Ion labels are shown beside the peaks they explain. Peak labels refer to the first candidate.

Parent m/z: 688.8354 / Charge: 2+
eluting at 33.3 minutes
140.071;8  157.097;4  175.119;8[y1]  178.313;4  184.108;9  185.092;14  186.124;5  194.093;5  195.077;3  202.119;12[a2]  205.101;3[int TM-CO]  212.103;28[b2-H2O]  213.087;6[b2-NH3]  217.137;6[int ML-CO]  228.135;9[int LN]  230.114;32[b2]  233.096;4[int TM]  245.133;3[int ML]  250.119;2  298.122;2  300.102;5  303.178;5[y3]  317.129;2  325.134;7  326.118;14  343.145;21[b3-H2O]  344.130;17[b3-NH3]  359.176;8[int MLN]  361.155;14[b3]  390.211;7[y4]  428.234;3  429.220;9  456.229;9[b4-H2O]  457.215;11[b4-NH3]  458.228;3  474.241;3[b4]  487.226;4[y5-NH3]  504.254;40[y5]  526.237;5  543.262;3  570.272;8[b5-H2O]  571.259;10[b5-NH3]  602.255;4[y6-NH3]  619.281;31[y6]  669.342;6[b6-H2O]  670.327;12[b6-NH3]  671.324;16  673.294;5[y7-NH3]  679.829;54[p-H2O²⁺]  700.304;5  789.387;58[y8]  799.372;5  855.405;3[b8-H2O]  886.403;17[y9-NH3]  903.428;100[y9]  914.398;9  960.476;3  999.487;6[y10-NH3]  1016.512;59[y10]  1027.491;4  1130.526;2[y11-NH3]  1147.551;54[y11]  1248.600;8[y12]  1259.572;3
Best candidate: QTMLNVADNSGAR, 99%
Mass error: +3.5 ppm
Explained intensity: 82%
Backbone bonds with an ion: 10 of 12
Measured neutral mass: 1375.656 Da
Specificity: one end was not made by the enzyme
Order taken from the database: V6-A7, G11-A12

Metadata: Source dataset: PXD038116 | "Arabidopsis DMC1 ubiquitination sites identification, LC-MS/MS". In vitro ubiquitinated recombinant DMC1 reduced with DTT, alkylated with acrylamide, FASP trypsin digestion; nanoLC (EASY-nLC 1200, C18) on Orbitrap Fusion Lumos, data-dependent HCD MS/MS. The sample: organism: Arabidopsis thaliana; material: recombinant DMC1 protein purified from Escherichia coli; treatment: in vitro ubiquitination assay. Proteins were digested with trypsin. Acquisition was done on Orbitrap Fusion Lumos.